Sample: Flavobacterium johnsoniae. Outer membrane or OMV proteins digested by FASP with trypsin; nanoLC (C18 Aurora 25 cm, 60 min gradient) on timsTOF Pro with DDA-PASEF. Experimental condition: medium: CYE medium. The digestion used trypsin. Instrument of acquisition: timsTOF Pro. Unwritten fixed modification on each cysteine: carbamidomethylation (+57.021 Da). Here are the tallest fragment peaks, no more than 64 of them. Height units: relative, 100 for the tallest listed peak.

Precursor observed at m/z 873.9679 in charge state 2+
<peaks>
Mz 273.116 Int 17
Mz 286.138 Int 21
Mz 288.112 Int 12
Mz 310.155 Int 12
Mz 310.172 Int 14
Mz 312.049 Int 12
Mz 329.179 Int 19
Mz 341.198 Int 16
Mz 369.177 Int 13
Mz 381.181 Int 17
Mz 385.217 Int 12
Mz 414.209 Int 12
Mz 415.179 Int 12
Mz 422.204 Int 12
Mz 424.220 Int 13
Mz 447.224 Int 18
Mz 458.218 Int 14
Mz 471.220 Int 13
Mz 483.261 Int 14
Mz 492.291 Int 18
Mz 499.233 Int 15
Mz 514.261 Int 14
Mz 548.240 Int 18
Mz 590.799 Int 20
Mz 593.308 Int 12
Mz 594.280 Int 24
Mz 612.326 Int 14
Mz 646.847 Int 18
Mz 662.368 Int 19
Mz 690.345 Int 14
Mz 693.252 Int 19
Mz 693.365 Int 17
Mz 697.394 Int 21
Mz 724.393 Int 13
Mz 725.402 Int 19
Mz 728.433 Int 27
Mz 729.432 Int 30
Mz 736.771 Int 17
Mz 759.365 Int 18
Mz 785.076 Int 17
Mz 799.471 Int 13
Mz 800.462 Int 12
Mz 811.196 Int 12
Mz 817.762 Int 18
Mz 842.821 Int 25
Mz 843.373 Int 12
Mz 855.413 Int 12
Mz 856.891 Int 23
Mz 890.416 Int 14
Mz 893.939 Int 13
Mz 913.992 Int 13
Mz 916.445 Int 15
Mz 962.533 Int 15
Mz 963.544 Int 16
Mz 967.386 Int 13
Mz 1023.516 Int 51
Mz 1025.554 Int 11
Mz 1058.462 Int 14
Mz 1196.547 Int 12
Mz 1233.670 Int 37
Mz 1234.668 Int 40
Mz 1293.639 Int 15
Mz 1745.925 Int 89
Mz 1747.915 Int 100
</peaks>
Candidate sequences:
#1 ANSLQPIPFGNAINYK 90%
Chemical formula: C80H123N21O23
Mass error: +6.4 ppm
Explained intensity: 21%
Cleavages seen: 6 of 15
Protein: Glutamyl-tRNA synthetase (SAMN05444388_108184, A0A1M5RKQ5)
Peaks accounted for: 273.116 b3; 310.172 y2; 369.177 b4-NH3; 424.220 y3; 514.261 b5; 593.308 b6-H2O; 594.280 b6-NH3; 724.393 b7; 1023.516 y9; 1025.554 b10; 1233.670 y11; 1234.668 y11+i